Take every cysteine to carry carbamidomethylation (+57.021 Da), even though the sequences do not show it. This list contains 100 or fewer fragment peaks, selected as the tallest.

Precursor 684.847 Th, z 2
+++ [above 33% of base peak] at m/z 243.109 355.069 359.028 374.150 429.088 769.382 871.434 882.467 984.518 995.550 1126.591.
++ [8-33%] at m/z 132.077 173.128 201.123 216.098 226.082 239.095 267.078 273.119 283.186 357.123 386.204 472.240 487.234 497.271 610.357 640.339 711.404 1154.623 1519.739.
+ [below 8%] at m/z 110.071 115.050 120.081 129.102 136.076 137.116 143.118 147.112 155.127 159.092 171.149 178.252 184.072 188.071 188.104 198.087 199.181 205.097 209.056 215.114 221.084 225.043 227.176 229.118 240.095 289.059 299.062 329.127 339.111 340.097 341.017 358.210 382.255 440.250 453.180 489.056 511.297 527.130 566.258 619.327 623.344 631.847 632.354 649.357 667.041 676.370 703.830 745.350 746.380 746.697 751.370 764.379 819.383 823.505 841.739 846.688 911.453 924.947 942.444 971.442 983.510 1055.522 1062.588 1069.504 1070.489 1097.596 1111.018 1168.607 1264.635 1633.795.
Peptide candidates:
- NQMLIEEEVQK[+8.0142]: 99%
Chemical formula: C51[13C]6H97N13[15N]2O21S; Monoisotopic mass: 1367.6846 Da; Matched intensity: 43%; Bond coverage: 9 of 10; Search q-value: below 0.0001; Protein: Ubiquitin carboxyl-terminal hydrolase isozyme L5 (UCHL5, Q9Y5K5); Position in protein: 267-277; Taxon: Homo sapiens; Neutral mass: 1367.679 Da
Fragment annotation: 137.116 = y1-H2O | 155.127 = y1 | 199.181 = internal LI-CO | 201.123 = internal EV-CO | 215.114 = a2 | 226.082 = b2-NH3 | 227.176 = internal LI | 229.118 = internal EV | 243.109 = b2 | 283.186 = y2 | 357.123 = b3-NH3 | 374.150 = b3 | 382.255 = y3 | 487.234 = b4 | 511.297 = y4 | 640.339 = y5 | 751.370 = y6-H2O | 769.382 = y6 | 882.467 = y7 | 995.550 = y8 | 1126.591 = y9

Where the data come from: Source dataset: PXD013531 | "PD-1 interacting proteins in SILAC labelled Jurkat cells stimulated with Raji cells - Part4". The sample comes from Homo sapiens. Experimental condition: strain: Jurkat T cells with heavy-labelled Raji B cells; material: PD-1-OST affinity-purified complexes from cell lysate; extract: Strep-Tactin affinity purification. Digestion was done with trypsin. The data come from Orbitrap Fusion Lumos. Processing: isotope clusters collapsed and converted to charge 1; other peaks left as measured.